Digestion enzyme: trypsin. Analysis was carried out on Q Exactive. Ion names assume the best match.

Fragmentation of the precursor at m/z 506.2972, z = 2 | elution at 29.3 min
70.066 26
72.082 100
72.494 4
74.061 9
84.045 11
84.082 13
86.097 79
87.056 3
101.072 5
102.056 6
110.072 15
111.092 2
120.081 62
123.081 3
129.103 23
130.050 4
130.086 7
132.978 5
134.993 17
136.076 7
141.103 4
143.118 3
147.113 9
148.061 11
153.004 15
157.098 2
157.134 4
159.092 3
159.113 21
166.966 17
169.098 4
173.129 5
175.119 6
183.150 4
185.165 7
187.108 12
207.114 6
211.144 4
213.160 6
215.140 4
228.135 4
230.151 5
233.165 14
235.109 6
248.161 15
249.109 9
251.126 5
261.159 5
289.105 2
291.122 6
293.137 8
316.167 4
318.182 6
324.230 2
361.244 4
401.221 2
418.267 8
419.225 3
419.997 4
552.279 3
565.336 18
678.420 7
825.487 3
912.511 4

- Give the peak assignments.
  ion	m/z
V immonium	72.082
T immonium	74.061
K-NH3 immonium	84.082
L/I immonium	86.097
F immonium	120.081
y(1)-H2O+	129.103
y(1)-NH3+	130.086
y(1)+	147.113
a(2)+	159.113
b(2)-H2O+	169.098
b(2)+	187.108
int. SF-CO	207.114
int. IT	215.140
y(2)-H2O+	230.151
int. FI-CO	233.165
int. SF	235.109
y(2)+	248.161
int. FI	261.159
b(3)-H2O+	316.167
int. IFG	318.182
y(3)+	361.244
y(4)+	418.267
y(5)+	565.336
y(6)+	678.420
y(7)+	825.487

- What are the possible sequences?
  1. VSFIFGITK | almost certain

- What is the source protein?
  Transporter (NITMOv2_1616, A0A0K2GAS0), residues 346 to 354.

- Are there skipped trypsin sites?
  Missed sites: 0.

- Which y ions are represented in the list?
  y1, y2, y3, y4, y5, y6 and y7.